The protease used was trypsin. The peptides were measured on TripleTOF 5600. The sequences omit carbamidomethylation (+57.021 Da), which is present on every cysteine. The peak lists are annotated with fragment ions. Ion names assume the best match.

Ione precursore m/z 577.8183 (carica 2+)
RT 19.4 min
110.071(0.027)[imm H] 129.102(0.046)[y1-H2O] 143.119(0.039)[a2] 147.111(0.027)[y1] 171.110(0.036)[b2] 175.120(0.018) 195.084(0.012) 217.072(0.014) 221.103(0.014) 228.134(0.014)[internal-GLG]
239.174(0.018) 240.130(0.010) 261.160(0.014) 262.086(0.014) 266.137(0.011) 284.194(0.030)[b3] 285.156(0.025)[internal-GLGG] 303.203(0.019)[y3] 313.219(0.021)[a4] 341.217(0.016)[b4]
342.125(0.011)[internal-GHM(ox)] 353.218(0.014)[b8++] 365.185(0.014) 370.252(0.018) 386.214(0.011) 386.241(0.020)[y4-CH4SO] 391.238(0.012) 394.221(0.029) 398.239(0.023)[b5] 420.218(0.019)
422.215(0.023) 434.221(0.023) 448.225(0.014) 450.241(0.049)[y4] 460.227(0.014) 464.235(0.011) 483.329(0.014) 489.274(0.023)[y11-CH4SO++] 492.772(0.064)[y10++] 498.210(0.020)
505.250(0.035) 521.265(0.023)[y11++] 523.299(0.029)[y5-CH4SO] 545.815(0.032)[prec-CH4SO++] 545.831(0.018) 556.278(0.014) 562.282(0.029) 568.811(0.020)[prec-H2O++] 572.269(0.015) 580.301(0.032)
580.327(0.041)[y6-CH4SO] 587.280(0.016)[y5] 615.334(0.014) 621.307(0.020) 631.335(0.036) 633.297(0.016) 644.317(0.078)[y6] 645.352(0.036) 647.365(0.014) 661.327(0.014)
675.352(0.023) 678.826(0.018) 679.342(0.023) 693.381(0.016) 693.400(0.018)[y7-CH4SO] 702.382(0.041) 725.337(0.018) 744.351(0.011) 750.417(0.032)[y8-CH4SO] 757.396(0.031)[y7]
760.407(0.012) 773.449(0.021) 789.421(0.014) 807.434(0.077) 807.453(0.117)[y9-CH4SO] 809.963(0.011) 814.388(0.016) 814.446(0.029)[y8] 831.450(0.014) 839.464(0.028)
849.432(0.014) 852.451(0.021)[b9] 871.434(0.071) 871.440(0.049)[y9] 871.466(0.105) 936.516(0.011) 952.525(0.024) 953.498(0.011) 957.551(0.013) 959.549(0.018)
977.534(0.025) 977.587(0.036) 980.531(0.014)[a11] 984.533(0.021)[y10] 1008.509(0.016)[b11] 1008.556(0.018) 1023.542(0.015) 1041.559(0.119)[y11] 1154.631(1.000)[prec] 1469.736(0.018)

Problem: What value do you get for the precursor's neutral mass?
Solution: 1153.622 Da, the result of (m/z minus 1.00728) times 2.

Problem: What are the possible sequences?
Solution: IGLGGLGHM(ox)GVK (0.99)

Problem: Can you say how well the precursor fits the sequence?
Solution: Compared with the calculated m/z (577.8212), the error amounts to -4.9 ppm.

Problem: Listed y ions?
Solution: y1, y3, y4, y5, y6, y7, y8, y9, y10 and y11.

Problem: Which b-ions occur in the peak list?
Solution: b2, b3, b4, b5, b8, b9 and b11.